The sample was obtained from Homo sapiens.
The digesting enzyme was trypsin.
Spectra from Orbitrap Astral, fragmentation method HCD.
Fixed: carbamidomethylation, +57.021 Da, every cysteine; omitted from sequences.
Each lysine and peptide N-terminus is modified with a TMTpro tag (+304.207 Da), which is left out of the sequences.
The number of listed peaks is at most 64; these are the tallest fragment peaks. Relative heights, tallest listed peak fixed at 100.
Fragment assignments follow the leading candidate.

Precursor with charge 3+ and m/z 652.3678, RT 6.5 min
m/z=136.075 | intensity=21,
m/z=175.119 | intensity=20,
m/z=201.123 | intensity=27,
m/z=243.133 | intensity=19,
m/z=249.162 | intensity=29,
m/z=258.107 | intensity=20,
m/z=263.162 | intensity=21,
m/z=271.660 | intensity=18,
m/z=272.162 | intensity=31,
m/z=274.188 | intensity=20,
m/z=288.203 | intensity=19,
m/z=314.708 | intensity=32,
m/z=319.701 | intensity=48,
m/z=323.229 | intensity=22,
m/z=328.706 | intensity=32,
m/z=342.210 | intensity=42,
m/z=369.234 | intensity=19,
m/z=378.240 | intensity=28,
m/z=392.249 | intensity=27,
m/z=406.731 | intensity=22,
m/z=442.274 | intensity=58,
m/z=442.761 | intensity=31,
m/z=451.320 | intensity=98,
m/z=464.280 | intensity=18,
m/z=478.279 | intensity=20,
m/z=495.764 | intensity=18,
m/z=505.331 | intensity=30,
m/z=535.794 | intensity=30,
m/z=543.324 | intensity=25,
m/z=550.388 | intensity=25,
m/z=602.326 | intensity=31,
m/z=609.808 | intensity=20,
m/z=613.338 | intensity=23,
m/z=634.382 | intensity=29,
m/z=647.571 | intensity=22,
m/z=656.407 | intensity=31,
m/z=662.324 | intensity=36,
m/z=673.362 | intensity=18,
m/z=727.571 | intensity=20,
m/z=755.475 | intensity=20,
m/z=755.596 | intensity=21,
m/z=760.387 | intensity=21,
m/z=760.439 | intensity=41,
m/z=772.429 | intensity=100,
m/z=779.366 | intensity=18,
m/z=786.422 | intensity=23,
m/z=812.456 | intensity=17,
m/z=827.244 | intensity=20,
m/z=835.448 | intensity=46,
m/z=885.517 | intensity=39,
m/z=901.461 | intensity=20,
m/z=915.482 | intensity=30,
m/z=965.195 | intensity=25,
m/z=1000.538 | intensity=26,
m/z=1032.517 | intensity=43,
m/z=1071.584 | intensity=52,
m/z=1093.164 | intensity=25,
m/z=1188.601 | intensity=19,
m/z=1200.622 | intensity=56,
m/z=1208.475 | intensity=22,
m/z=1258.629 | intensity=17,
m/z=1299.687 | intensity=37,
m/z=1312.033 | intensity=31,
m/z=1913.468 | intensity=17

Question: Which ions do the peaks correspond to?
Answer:
ion	m/z
y2 +RV	274.188
y5 +QAE	602.326
y7 +GI	772.429
y8 +I	885.517
y9 +D	1000.538
y10 +A	1071.584
y11 +E	1200.622
y12 +V	1299.687
b1 +H	442.274
b2 +T	543.324
b2++	272.162
b3 +L	656.407
b3++	328.706
b4 +V	755.475
b4++	378.240
b5++ +E	442.761
b6++ +A	478.279
b7++ +D	535.794
b2-H2O++	263.162
b3-H2O++	319.701
b4-H2O++	369.234

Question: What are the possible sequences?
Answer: HTLVEADIGIQAERV
Est. probability: 0.99